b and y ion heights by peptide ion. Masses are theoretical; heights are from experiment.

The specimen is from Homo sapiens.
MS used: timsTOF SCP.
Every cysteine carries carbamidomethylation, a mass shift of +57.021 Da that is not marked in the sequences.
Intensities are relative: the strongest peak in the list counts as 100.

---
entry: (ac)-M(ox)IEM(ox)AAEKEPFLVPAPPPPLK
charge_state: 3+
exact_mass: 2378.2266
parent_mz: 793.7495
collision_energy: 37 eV
mzs: [408.753, 432.180, 454.302, 551.355, 554.238, 579.215, 602.765, 648.408, 650.252, 676.299, 732.841, 782.375, 816.498, 850.332, 915.566, 1028.650, 1107.470, 1204.522, 1351.591]
intensities: [100, 53, 61, 17, 57, 48, 46, 51, 40, 77, 66, 68, 81, 32, 42, 21, 48, 27, 36]
assignment: ["y(8)++", "b(3)", "y(4)", "y(5)", "b(9)++", "b(4)", "b(10)++", "y(6)", "b(5)", "b(11)++", "b(12)++", "b(13)++", "y(8)", "b(7)", "y(9)", "y(10)", "b(9)", "b(10)", "b(11)"]

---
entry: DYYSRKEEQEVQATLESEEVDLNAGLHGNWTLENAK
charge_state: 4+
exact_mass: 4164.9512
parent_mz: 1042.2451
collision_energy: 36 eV
mzs: [600.270, 714.326, 762.881, 813.873, 864.397, 876.937, 920.939, 985.461, 1265.067, 1328.575, 1370.165]
intensities: [86, 48, 49, 90, 66, 37, 98, 100, 93, 33, 63]
assignment: ["b(9)++", "b(11)++", "y(14)++", "b(13)++", "b(14)++", "y(16)++", "b(15)++", "b(16)++", "b(21)++", "b(10)", "y(25)++"]

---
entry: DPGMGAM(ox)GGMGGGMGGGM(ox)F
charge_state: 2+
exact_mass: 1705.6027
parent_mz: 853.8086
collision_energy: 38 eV
mzs: [270.108, 313.122, 370.143, 401.149, 427.165, 458.170, 484.186, 529.208, 615.227, 672.248, 676.243, 729.269, 733.264, 786.291, 790.286, 917.331, 921.326, 978.348, 1031.374, 1035.369, 1092.391, 1223.431, 1280.453, 1394.496, 1437.509]
intensities: [41, 51, 26, 41, 44, 23, 100, 34, 10, 28, 17, 28, 37, 33, 46, 43, 17, 4, 27, 12, 30, 27, 30, 19, 9]
assignment: ["b(3)", "y(2)", "y(3)", "b(4)", "y(4)", "b(5)", "y(5)", "b(6)", "y(6)", "y(7)", "b(7)", "y(8)", "b(8)", "y(9)", "b(9)", "y(10)", "b(10)", "b(11)", "y(12)", "b(12)", "b(13)", "b(14)", "b(15)", "b(17)", "y(16)"]

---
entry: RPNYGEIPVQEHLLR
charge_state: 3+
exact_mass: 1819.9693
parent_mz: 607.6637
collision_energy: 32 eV
mzs: [359.169, 401.287, 415.711, 447.761, 464.238, 496.288, 531.267, 538.346, 588.289, 667.389, 717.331, 784.415, 795.447, 830.416, 894.516, 991.568, 1026.537]
intensities: [45, 62, 66, 31, 56, 100, 27, 65, 52, 56, 81, 50, 33, 73, 31, 20, 20]
assignment: ["b(6)++", "y(3)", "b(7)++", "y(7)++", "b(8)++", "y(8)++", "b(4)", "y(4)", "b(5)", "y(5)", "b(6)", "y(13)++", "y(6)", "b(7)", "y(7)", "y(8)", "b(9)"]

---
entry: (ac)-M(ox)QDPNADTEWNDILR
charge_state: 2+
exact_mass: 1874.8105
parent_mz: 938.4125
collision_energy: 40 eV
mzs: [401.287, 433.139, 516.314, 630.357, 644.234, 715.272, 816.436, 830.299, 945.479, 1046.526, 1161.553, 1443.686]
intensities: [99, 67, 64, 69, 89, 100, 52, 65, 67, 89, 74, 74]
assignment: ["y(3)", "b(3)", "y(4)", "y(5)", "b(5)", "b(6)", "y(6)", "b(7)", "y(7)", "y(8)", "y(9)", "y(12)"]

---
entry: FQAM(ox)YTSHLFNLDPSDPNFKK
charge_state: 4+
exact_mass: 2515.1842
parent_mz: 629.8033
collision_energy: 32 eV
mzs: [276.134, 317.190, 347.171, 422.276, 466.745, 494.207, 524.259, 536.319, 548.250, 580.801, 633.372, 657.270, 678.806, 735.348, 748.399, 792.861, 835.431, 836.428, 879.944, 930.468, 932.484, 982.409, 1012.000, 1047.510, 1095.493, 1356.604, 1534.790]
intensities: [28, 54, 80, 21, 100, 25, 26, 35, 44, 37, 53, 28, 67, 47, 52, 20, 8, 30, 31, 32, 21, 3, 27, 27, 17, 8, 32]
assignment: ["b(2)", "y(5)++", "b(3)", "y(3)", "y(8)++", "b(4)", "y(9)++", "y(4)", "b(9)++", "y(10)++", "y(5)", "b(5)", "b(11)++", "b(12)++", "y(6)", "b(13)++", "y(7)", "y(14)++", "y(15)++", "y(16)++", "y(8)", "b(8)", "y(17)++", "y(9)", "b(9)", "b(11)", "y(13)"]

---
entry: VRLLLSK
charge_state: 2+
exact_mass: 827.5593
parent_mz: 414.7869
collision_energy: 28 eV
mzs: [234.145, 256.177, 347.229, 369.261, 460.313, 482.345, 573.397, 595.429, 682.461, 729.498]
intensities: [24, 26, 27, 58, 17, 100, 30, 66, 33, 20]
assignment: ["y(2)", "b(2)", "y(3)", "b(3)", "y(4)", "b(4)", "y(5)", "b(5)", "b(6)", "y(6)"]